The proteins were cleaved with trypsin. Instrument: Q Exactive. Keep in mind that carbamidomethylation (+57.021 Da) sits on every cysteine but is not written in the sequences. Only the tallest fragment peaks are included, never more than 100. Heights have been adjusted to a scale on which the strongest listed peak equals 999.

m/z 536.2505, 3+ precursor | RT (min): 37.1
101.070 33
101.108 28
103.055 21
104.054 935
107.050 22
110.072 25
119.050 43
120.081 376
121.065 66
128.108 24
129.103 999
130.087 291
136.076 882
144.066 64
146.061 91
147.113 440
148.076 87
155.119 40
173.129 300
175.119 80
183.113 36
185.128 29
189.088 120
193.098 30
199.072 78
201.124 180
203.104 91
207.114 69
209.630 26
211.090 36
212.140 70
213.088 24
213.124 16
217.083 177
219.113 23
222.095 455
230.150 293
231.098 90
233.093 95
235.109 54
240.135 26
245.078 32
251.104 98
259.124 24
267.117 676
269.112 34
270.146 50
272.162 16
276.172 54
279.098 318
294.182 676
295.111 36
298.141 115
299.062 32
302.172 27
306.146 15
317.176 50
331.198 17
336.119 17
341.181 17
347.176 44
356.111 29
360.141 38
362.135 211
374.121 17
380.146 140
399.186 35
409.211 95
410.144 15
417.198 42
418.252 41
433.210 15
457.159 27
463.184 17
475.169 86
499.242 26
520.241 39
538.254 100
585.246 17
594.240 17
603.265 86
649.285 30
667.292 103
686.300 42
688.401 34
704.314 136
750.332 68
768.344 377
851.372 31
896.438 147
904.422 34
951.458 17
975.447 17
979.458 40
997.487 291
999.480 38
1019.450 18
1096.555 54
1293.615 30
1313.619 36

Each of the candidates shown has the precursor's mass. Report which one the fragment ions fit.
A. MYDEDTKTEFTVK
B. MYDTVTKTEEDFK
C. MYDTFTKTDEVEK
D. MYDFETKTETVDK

The answer is B.

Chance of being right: 0.99
Ions assigned: 129.103: y(1)-H2O; 104.054: immonium M; 136.076: immonium Y; 267.117: a(2); 294.182: y(2); 147.113: y(1); 768.344: y(6); 120.081: immonium F; 279.098: int(YD); 173.129: int(TV-CO); 230.150: int(TK); 130.087: y(1)-NH3; 997.487: y(8); 362.135: int(YDT-H2O); 201.124: int(TV); 217.083: int(DT); 896.438: y(7); 380.146: int(YDT); 189.088: int(DT-CO); 667.292: y(5); 538.254: y(4); 251.104: int(YD-CO); 409.211: y(3); 203.104: int(TE-CO); 231.098: int(TE); 475.169: int(TEED); 199.072: int(DT-H2O); 212.140: int(TK-H2O); 750.332: y(6)-H2O; 276.172: y(2)-H2O; 1096.555: y(9); 417.198: int(DTVT); 520.241: y(4)-H2O; 360.141: int(TEE); 295.111: b(2); 183.113: int(TV-H2O); 245.078: int(ED); 649.285: y(5)-H2O; 356.111: int(EED-H2O); 101.108: immonium K; 302.172: int(TVT); 499.242: y(8)^2; 213.088: int(TE-H2O); 331.198: int(TKT); 374.121: int(EED); 410.144: b(3)